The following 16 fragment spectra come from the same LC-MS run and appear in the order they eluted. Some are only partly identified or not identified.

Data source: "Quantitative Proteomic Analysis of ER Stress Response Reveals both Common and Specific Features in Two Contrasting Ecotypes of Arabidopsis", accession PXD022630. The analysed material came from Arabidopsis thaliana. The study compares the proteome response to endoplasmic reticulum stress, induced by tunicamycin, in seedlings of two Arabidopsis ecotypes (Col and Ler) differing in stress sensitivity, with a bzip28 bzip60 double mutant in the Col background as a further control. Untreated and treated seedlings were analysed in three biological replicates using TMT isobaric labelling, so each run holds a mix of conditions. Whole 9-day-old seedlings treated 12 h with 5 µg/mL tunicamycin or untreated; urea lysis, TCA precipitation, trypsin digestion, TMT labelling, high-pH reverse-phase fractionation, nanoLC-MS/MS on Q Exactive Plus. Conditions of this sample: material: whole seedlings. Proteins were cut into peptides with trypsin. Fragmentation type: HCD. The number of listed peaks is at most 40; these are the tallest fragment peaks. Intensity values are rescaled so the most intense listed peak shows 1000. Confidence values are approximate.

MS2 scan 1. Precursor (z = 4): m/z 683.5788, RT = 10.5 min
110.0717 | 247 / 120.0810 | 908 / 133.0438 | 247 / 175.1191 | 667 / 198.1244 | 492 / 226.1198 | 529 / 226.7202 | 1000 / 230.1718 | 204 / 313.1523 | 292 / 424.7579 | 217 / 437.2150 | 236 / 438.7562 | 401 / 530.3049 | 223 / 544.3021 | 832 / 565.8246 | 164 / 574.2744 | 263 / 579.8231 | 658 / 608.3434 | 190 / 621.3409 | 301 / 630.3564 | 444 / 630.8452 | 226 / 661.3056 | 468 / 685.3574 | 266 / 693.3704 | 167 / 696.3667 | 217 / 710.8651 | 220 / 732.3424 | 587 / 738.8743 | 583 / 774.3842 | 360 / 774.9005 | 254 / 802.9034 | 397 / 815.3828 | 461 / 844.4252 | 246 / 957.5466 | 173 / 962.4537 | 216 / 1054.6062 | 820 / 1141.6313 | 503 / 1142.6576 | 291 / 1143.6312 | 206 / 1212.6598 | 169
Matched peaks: 175.1191 y1 +R; 437.2150 y3 +FD; 574.2744 y4 +H; 661.3056 y5 +S; 732.3424 y6 +A; 438.7562 b3 2+ +(+229.16)-K(+229.16)EC(+57.02); 544.3021 b5 2+ +PN; 579.8231 b6 2+ +A; 738.8743 b9 2+ +TC(+57.02)G; 774.3842 b10 2+ +A; 802.9034 b11 2+ +G; 815.3828 y7-CH4SO; 962.4537 y8-CH4SO; 621.3409 b7-H2O 2+; 844.4252 b12-H2O 2+; 110.0717 immonium H; 120.0810 immonium F; 133.0438 immonium C(cam); 230.1718 whole tag
Possible sequences:
1) (+229.16)-K(+229.16)EC(+57.02)PNATC(+57.02)GAGTFM(+15.99)ASHFDR: 0.99
Formula: C109[13C]8H181N31[15N]2O36S3
Intensity explained: 54%

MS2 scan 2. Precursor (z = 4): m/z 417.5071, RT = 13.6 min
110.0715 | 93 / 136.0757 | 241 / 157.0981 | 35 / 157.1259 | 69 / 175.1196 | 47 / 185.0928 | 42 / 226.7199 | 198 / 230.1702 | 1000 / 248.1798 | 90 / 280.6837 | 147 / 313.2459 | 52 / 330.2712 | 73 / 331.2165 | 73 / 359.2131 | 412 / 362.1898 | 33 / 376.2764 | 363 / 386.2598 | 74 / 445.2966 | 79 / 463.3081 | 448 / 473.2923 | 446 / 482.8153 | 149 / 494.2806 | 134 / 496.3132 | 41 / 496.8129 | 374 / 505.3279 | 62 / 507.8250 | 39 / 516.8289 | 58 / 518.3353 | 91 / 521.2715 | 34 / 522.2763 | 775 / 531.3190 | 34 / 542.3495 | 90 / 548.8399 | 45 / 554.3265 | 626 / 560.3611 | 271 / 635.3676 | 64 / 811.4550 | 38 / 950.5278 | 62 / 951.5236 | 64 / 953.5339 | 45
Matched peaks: 376.2764 y1 +K(+229.16); 463.3081 y2 +S; 560.3611 y3 +P; 280.6837 y3 2+; 516.8289 y5 2+ +K(+229.16)D; 359.2131 b1 +(+229.16)-E; 522.2763 b2 +Y; 496.8129 b4 2+ +LK(+229.16); 554.3265 b5 2+ +D; 445.2966 y2-H2O; 542.3495 y3-H2O; 507.8250 y5-H2O 2+; 331.2165 a1; 494.2806 a2; 157.0981 int. PS-CO; 185.0928 int. PS; 473.2923 int. K(+229.16)D; 136.0757 immonium Y; 230.1702 whole tag
Possible sequences:
1) (+229.16)-EYLK(+229.16)DPSK(+229.16): 0.99
Formula: C68[13C]12H130N13[15N]3O21
Intensity explained: 79%

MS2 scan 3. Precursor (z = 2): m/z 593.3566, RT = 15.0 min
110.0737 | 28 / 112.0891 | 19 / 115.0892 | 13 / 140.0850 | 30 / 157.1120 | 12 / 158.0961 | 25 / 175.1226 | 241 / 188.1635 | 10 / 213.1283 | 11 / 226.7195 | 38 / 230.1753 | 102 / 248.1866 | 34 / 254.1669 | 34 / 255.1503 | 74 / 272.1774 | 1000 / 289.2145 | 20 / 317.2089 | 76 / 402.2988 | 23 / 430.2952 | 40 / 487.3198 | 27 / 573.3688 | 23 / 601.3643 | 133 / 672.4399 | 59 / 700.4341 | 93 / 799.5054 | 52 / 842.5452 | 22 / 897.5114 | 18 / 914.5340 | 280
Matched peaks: 175.1226 y1 +R; 272.1774 y2 +P; 317.2089 b1 +(+229.16)-S; 430.2952 b2 +L; 487.3198 b3 +G; 601.3643 b4 +N; 700.4341 b5 +V; 799.5054 b6 +V; 914.5340 b7 +D; 157.1120 y1-H2O; 158.0961 y1-NH3; 254.1669 y2-H2O; 255.1503 y2-NH3; 897.5114 b7-NH3; 289.2145 a1; 402.2988 a2; 573.3688 a4; 672.4399 a5; 112.0891 immonium R-NH3; 230.1753 whole tag
Possible sequences:
1) (+229.16)-SLGNVVDPR: 0.99
Formula: C48[13C]4H89N14[15N]O16
Intensity explained: 93%

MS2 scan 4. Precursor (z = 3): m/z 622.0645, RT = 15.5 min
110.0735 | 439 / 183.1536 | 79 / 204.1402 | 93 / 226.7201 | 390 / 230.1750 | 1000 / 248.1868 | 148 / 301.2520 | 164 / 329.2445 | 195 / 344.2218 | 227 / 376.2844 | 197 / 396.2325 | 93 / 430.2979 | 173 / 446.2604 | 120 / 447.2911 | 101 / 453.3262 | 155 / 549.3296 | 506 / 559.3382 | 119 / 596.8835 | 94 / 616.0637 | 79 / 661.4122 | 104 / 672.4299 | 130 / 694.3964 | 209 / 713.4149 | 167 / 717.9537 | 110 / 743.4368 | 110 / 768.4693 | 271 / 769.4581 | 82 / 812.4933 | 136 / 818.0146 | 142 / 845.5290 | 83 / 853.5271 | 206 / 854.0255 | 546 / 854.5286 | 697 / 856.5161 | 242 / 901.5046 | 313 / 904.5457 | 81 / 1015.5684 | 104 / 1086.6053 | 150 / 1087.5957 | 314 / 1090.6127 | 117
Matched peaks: 376.2844 y1 +K(+229.16); 453.3262 y4 2+ +ATK(+229.16); 596.8835 y7 2+ +SAE; 661.4122 y8 2+ +E; 717.9537 y9 2+ +I; 768.4693 y10 2+ +T; 329.2445 b1 +(+229.16)-V; 430.2979 b2 +T; 672.4299 b4 +IE; 812.4933 b6-H2O; 301.2520 a1; 616.0637 p-H2O 3+; 230.1750 whole tag
Possible sequences:
1) (+229.16)-VTIESAEATK(+229.16)K(+229.16): 0.99
Formula: C74[13C]12H149N16[15N]3O25
Intensity explained: 32%
Species: Arabidopsis thaliana

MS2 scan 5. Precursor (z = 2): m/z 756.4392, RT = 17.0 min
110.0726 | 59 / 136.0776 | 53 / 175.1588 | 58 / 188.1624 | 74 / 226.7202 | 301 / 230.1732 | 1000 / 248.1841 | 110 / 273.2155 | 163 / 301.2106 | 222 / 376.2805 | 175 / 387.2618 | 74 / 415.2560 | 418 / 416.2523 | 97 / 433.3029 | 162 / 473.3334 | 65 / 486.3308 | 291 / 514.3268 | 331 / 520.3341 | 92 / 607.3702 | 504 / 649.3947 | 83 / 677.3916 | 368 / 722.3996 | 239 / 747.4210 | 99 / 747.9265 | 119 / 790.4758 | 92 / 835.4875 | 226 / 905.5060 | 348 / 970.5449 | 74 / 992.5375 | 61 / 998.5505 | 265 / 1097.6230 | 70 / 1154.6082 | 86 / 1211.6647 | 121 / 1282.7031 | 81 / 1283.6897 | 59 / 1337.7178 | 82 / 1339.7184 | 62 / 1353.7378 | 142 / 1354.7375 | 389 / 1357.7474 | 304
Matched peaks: 376.2805 y1 +K(+229.16); 433.3029 y2 +G; 520.3341 y3 +S; 607.3702 y4 +S; 722.3996 y5 +D; 835.4875 y6 +L; 998.5505 y7 +Y; 1097.6230 y8 +V; 1211.6647 y9 +N; 301.2106 b1 +(+229.16)-A; 415.2560 b2 +N; 514.3268 b3 +V; 677.3916 b4 +Y; 790.4758 b5 +L; 905.5060 b6 +D; 992.5375 b7 +S; 273.2155 a1; 387.2618 a2; 486.3308 a3; 649.3947 a4; 747.9265 p-NH3 2+; 136.0776 immonium Y; 230.1732 whole tag; 416.2523 b2 iso1
Possible sequences:
1) (+229.16)-ANVYLDSSGK(+229.16): 0.99
Formula: C61[13C]8H112N14[15N]2O21
Intensity explained: 73%

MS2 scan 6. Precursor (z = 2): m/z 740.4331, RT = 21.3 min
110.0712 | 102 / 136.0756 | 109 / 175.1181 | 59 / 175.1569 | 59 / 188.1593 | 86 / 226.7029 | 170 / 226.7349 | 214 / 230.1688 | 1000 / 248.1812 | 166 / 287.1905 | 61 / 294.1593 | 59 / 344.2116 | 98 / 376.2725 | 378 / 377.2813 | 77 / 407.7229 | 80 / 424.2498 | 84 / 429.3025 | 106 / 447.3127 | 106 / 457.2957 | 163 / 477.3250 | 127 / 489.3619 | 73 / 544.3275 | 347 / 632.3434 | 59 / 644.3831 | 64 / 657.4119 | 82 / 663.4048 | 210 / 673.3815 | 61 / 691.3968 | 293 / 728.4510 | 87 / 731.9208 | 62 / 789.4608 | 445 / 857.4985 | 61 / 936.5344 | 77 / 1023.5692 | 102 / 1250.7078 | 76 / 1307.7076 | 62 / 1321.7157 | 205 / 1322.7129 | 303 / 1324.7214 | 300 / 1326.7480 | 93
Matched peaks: 376.2725 y1 +K(+229.16); 477.3250 y2 +T; 789.4608 y5 +PSQ; 936.5344 y6 +F; 1023.5692 y7 +S; 287.1905 b1 +(+229.16)-G; 344.2116 b2 +G; 457.2957 b3 +L; 544.3275 b4 +S; 691.3968 b5 +F; 673.3815 b5-H2O; 429.3025 a3; 663.4048 a5; 731.9208 p-NH3 2+; 230.1688 whole tag; 377.2813 y1 iso1
Possible sequences:
1) (+229.16)-GGLSFPSQTK(+229.16): 0.90
Formula: C61[13C]8H112N14[15N]2O19
Intensity explained: 57%

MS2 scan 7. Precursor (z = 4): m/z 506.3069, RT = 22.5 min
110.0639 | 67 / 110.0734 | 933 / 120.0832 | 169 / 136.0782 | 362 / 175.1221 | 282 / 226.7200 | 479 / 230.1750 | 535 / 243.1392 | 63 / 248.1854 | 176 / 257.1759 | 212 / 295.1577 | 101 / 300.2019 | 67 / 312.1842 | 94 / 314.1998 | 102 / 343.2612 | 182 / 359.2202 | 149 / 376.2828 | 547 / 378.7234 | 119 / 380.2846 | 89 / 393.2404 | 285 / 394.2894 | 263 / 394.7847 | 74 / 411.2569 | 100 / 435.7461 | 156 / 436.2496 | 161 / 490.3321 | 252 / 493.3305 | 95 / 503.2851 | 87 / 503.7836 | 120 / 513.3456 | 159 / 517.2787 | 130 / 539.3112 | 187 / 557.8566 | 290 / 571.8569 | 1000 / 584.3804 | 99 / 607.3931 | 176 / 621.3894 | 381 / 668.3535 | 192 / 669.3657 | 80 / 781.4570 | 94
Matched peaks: 175.1221 y1 +R; 312.1842 y2 +H; 411.2569 y3 +V; 539.3112 y4 +Q; 668.3535 y5 +E; 781.4570 y6 +L; 343.2612 b1 +(+229.16)-L; 394.2894 b3 2+ +SK(+229.16); 571.8569 b6 2+ +PEE; 621.3894 b7 2+ +V; 295.1577 y2-NH3; 393.2404 y3-H2O; 243.1392 int. LE; 584.3804 int. K(+229.16)PE; 110.0734 immonium H; 230.1750 whole tag; 394.7847 b3 2+ iso1; 669.3657 y5 iso1
Possible sequences:
1) (+229.16)-LSK(+229.16)PEEVLEQVHR: 0.99
Formula: C84[13C]8H154N22[15N]2O26
Intensity explained: 54%

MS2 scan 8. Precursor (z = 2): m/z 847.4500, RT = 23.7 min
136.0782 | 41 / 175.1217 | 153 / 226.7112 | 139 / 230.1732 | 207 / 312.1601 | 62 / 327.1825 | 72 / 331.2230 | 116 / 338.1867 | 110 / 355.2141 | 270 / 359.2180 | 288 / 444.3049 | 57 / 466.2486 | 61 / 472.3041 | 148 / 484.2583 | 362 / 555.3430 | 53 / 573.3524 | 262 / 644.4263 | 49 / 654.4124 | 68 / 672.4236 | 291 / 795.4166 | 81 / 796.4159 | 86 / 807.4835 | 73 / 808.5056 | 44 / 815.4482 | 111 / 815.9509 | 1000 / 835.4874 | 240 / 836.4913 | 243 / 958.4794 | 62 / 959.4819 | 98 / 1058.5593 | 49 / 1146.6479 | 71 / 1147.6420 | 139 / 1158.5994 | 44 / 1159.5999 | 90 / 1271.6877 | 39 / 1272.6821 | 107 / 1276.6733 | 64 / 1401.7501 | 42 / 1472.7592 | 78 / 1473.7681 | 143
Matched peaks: 175.1217 y1 +R; 359.2180 b1 +(+229.16)-E; 472.3041 b2 +L; 573.3524 b3 +T; 672.4236 b4 +V; 835.4874 b5 +Y; 1146.6479 b8 +PVD; 355.2141 y3-CH4SO; 484.2583 y4-CH4SO; 795.4166 y7-CH4SO; 958.4794 y8-CH4SO; 1158.5994 y10-CH4SO; 1271.6877 y11-CH4SO; 555.3430 b3-H2O; 654.4124 b4-H2O; 331.2230 a1; 444.3049 a2; 644.4263 a4; 807.4835 a5; 815.4482 p-CH4SO 2+; 312.1601 int. PVD; 136.0782 immonium Y; 230.1732 whole tag; 836.4913 b5 iso1
Possible sequences:
1) (+229.16)-ELTVYPVDEPM(+15.99)R: 0.99
Formula: C72[13C]4H121N16[15N]O24S
Intensity explained: 59%

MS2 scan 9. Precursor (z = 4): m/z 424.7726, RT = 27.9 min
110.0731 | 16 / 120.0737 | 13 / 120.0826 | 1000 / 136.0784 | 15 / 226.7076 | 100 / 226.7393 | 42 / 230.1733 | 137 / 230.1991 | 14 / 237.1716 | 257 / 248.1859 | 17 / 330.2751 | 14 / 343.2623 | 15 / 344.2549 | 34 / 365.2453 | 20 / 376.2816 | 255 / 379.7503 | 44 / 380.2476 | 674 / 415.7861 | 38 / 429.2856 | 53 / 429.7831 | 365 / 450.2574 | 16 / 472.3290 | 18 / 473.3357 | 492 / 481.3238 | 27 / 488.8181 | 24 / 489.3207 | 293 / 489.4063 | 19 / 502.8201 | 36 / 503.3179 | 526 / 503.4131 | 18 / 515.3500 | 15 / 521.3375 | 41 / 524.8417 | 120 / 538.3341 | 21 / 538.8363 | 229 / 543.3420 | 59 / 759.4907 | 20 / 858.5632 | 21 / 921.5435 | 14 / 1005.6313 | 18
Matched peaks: 376.2816 y1 +K(+229.16); 473.3357 y2 +P; 237.1716 y2 2+; 759.4907 b3 +(+229.16)-K(+229.16)GD; 380.2476 b3 2+; 858.5632 b4 +V; 429.7831 b4 2+; 1005.6313 b5 +F; 503.3179 b5 2+; 538.8363 b6 2+ +A; 120.0826 immonium F; 230.1733 whole tag
Possible sequences:
1) (+229.16)-K(+229.16)GDVFAFPK(+229.16): 0.99
Formula: C73[13C]12H133N14[15N]3O18
Intensity explained: 78%

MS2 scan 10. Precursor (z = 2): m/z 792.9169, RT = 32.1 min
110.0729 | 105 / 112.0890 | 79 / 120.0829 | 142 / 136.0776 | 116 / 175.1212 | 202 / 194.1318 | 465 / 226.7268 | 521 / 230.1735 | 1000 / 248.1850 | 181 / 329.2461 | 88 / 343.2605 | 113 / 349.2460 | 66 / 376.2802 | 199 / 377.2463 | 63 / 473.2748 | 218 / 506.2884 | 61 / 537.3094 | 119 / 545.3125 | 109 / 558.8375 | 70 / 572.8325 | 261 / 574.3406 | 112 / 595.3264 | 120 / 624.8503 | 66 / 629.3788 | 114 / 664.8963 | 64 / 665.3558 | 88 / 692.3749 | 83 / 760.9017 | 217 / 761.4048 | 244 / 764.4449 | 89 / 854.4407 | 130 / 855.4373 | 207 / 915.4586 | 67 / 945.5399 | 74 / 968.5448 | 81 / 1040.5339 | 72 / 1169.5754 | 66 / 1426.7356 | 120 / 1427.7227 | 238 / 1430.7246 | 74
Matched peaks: 175.1212 y1 +R; 665.3558 y5; 1040.5339 y8 +FVE; 1169.5754 y9 +E; 545.3125 b2 +(+229.16)-WE; 692.3749 b3 +F; 112.0890 immonium R-NH3; 120.0829 immonium F; 230.1735 whole tag
Possible sequences:
1) (+229.16)-WEFVENQTFR: 0.90
Formula: C71[13C]4H106N17[15N]O20
Intensity explained: 28%

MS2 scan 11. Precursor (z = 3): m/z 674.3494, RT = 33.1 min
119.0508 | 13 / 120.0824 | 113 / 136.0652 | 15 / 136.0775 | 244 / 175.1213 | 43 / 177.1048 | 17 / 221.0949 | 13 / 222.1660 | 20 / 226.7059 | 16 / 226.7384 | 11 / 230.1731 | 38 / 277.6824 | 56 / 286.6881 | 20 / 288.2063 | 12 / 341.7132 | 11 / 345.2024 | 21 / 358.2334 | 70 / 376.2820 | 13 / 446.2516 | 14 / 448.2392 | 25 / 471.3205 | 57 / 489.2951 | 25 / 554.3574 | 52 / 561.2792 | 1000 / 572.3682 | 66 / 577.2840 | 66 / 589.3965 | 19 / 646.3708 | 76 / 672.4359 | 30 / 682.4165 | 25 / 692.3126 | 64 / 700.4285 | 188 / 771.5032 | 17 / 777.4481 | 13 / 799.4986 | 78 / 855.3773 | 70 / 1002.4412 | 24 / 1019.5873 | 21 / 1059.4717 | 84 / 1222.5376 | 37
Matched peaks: 175.1213 y1 +R; 288.2063 y2 +L; 448.2392 y3 +C(+57.02); 577.2840 y4 +E; 692.3126 y5 +D; 855.3773 y6 +Y; 1002.4412 y7 +F; 1059.4717 y8 +G; 1222.5376 y9 +Y; 358.2334 b1 +(+229.16)-Q; 471.3205 b2 +I; 572.3682 b3 +T; 700.4285 b4 +Q; 799.4986 b5 +V; 1019.5873 b7 +YG; 554.3574 b3-H2O; 682.4165 b4-H2O; 672.4359 a4; 771.5032 a5; 221.0949 int. YG; 120.0824 immonium F; 136.0775 immonium Y; 230.1731 whole tag
Possible sequences:
1) (+229.16)-QITQVYGFYDEC(+57.02)LR: 0.99
Formula: C88[13C]4H138N21[15N]O27S
Intensity explained: 51%

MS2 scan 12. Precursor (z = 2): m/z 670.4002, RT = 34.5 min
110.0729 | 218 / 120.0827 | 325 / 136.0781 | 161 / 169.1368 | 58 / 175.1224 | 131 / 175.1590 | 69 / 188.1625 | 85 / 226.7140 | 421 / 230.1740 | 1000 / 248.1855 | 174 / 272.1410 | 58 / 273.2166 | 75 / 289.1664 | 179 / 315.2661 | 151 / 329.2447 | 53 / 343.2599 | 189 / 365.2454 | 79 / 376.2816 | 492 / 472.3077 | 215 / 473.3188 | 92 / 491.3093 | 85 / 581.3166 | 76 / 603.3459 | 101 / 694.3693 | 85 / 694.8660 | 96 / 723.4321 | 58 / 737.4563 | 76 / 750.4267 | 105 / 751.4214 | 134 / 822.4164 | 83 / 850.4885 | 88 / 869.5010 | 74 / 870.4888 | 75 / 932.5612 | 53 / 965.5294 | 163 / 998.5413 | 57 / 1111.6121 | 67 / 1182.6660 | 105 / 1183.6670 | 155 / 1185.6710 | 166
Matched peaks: 376.2816 y1 +K(+229.16); 491.3093 y2 +D; 737.4563 y4 +FV; 343.2599 b1 +(+229.16)-L; 472.3077 b2 +E; 603.3459 b3 +M; 750.4267 b4 +F; 850.4885 y5-H2O; 315.2661 a1; 120.0827 immonium F; 230.1740 whole tag; 473.3188 b2 iso1
Possible sequences:
1) (+229.16)-LEMFVDK(+229.16): 0.99
Formula: C56[13C]8H104N10[15N]2O16S
Intensity explained: 48%

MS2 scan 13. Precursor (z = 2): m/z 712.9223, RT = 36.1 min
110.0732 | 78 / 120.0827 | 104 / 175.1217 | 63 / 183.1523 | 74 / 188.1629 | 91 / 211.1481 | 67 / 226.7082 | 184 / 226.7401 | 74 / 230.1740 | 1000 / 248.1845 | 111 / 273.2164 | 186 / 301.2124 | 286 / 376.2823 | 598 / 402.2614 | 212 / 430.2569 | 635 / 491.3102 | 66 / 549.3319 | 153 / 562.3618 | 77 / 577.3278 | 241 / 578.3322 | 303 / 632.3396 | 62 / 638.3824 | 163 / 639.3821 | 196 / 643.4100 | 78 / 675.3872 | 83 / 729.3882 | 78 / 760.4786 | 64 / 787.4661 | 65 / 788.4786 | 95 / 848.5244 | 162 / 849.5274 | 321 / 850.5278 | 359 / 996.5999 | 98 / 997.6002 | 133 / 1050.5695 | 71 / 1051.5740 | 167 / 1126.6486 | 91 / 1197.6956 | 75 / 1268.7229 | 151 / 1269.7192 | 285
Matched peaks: 376.2823 y1 +K(+229.16); 491.3102 y2 +D; 638.3824 y3 +F; 848.5244 y5 +PI; 301.2124 b1 +(+229.16)-A; 430.2569 b2 +E; 577.3278 b3 +F; 787.4661 b5 +PI; 273.2164 a1; 402.2614 a2; 549.3319 a3; 120.0827 immonium F; 230.1740 whole tag
Possible sequences:
1) (+229.16)-AEFPIFDK(+229.16): 0.99
Formula: C63[13C]8H107N11[15N]2O17
Intensity explained: 52%

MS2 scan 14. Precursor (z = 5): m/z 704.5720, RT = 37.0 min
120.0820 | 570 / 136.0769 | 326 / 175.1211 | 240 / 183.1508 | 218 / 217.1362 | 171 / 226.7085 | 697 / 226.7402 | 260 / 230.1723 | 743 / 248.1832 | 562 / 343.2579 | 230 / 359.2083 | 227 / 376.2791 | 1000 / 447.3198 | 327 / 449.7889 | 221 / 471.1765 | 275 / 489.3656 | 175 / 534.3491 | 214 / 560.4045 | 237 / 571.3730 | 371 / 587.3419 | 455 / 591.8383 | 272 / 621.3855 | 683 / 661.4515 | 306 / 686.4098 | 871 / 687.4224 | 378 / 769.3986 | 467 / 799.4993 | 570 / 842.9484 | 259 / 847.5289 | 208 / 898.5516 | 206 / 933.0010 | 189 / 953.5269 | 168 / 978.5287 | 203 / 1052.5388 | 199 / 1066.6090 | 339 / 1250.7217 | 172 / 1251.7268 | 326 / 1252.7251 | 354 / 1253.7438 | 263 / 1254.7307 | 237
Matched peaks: 376.2791 y1 +K(+229.16); 447.3198 y2 +A; 534.3491 y3 +S; 621.3855 y4 +S; 587.3419 b5; 686.4098 b6 +V; 799.4993 b7 +L; 898.5516 b8 +V; 1066.6090 b10-H2O; 471.1765 int. PEED; 230.1723 whole tag; 687.4224 b6 iso1
Possible sequences:
1) (+229.16)-AGASAVLVADNVDEPLITM(+15.99)DTPEEDVSSAK(+229.16): 0.90
Formula: C144[13C]8H250N34[15N]2O56S
Intensity explained: 43%

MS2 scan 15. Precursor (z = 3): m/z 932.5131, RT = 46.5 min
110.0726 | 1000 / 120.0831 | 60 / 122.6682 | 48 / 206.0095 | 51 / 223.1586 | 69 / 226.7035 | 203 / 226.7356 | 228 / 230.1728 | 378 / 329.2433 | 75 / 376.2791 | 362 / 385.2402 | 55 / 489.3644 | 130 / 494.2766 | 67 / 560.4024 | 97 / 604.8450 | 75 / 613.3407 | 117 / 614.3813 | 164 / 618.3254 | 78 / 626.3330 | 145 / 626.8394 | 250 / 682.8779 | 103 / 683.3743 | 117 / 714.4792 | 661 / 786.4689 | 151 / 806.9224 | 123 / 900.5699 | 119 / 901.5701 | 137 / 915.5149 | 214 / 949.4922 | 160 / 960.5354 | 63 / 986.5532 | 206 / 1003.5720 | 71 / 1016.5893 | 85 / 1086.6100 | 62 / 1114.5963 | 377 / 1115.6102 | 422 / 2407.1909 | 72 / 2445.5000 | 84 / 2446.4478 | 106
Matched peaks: 376.2791 y1 +K(+229.16); 489.3644 y2 +I; 560.4024 y3 +A; 714.4792 y5 +PG; 900.5699 y6 +W; 329.2433 b1 +(+229.16)-V; 614.3813 b4 +GLD; 786.4689 b6 +TA; 915.5149 b7 +E; 986.5532 b8 +A; 1114.5963 b9 +Q; 626.3330 b10 2+ +H; 682.8779 b11 2+ +L; 1086.6100 a9; 110.0726 immonium H; 230.1728 whole tag; 683.3743 b11 2+ iso1; 1115.6102 b9 iso1
Possible sequences:
1) (+229.16)-VGLDTAEAQHLMDGLDWPGAIK(+229.16): 0.99
Formula: C119[13C]8H201N29[15N]2O37S
Intensity explained: 68%

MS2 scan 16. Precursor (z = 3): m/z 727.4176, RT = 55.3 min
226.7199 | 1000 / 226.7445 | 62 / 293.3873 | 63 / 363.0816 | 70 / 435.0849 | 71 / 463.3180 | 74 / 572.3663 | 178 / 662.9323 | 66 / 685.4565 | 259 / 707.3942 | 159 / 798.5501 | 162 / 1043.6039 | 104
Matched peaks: 463.3180 y2 +SK(+229.16); 707.3942 y4 +DE; 572.3663 b4; 685.4565 b5 +I; 798.5501 b6 +L; 1043.6039 b8 +MN
Possible sequences:
1) (+229.16)-SALAILMNLGM(+15.99)IDESK(+229.16): 0.60
2) (+229.16)-SALAILM(+15.99)NLGMIDESK(+229.16): 0.25